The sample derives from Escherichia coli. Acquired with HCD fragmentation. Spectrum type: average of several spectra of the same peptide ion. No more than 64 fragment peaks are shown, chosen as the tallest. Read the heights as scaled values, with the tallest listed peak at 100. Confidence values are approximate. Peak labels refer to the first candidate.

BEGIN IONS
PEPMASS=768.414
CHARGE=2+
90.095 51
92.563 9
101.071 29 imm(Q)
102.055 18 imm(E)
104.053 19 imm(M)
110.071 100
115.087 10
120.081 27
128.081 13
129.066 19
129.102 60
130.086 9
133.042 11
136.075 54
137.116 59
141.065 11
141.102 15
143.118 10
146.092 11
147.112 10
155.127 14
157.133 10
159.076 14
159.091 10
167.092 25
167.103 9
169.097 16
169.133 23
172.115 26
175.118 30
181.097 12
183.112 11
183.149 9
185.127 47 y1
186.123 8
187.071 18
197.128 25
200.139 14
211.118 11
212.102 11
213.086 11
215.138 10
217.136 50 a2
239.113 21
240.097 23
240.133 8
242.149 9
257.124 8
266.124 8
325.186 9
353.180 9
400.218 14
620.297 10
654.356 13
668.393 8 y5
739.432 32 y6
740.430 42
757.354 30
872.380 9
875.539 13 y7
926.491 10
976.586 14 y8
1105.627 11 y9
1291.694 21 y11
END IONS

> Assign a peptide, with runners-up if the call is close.
MIGEETK[+8.0142]AQILER[+10.0083]
P(correct): 0.99